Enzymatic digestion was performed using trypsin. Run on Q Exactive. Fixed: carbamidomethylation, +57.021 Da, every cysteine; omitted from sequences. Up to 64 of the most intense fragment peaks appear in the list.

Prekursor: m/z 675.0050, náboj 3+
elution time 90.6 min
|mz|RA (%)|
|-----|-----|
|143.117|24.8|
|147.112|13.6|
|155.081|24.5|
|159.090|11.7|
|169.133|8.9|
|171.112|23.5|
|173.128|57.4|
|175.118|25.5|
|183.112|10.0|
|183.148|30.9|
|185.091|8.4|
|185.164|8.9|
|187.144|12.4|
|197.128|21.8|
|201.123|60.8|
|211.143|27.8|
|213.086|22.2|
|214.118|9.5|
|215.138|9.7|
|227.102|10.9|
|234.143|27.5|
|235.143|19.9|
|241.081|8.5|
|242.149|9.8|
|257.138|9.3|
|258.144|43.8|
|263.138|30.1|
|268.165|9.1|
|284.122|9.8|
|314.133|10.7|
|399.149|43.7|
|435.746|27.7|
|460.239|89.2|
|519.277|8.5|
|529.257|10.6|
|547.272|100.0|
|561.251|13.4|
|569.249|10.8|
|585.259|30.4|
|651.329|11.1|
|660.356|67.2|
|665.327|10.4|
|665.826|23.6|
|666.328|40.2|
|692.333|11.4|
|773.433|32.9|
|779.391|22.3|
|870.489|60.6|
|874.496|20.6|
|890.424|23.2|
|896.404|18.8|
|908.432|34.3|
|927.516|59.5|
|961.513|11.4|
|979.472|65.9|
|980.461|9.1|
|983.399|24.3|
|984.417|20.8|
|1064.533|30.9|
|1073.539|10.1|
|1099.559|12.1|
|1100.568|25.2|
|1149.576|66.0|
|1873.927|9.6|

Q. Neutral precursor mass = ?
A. Neutral mass: 2021.993 Da; formula: (m/z − 1.00728) × 3.

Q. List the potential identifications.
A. VNAGNEPDADIGPLISPESK
Conf.: very high
Other contenders: -

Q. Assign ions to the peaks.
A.
147.112: y1
214.118: b2
234.143: y2
268.165: IGP internal
284.122: PDA internal
314.133: SPE internal
399.149: PDAD internal
435.746: y8(2+)
460.239: y4
529.257: y5-18
547.272: y5
585.259: b6
660.356: y6
773.433: y7
870.489: y8
927.516: y9
983.399: b10

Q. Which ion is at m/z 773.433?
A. m/z 773.433: y7, the last 7 residues (LISPESK), charge 1+.

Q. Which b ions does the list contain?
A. b2, b6 and b10.